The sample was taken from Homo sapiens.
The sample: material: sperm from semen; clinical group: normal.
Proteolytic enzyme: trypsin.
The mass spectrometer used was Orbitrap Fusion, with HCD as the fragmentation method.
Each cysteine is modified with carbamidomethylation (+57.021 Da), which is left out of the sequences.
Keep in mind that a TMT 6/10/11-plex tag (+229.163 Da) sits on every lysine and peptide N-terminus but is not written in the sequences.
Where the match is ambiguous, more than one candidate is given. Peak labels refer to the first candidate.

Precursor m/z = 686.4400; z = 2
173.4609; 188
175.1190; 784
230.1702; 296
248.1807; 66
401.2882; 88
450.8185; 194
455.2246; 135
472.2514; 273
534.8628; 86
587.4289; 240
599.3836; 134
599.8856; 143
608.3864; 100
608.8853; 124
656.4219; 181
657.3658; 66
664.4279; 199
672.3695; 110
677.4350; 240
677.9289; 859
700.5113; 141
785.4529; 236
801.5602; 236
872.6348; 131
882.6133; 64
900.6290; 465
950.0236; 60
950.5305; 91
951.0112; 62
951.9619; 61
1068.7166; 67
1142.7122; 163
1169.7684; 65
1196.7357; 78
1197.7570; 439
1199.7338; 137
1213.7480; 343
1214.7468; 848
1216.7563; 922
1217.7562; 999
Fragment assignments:
  175.1190 y1
  472.2514 y4
  672.3695 y6
  785.4529 y7
  587.4289 b1
  700.5113 b2
  801.5602 b3
  900.6290 b4
  450.8185 b4 2+
  1068.7166 b6
  534.8628 b6 2+
  1197.7570 b7
  599.3836 b7 2+
  455.2246 y4-NH3
  882.6133 b4-H2O
  872.6348 a4
  1169.7684 a7
  677.4350 precursor-H2O 2+
  677.9289 precursor-NH3 2+
  230.1702 cleaved tag
  599.8856 b7 2+ 13C
Candidates, best first:
1. KLTVPAER (confidence 99%)
Chemical formula: C56[13C]8H112N14[15N]2O16; Calculated monoisotopic mass: 1370.8651 Da; Explained intensity: 53%; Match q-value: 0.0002; Precursor neutral mass: 1370.865 Da; Order taken from the database: P5-A6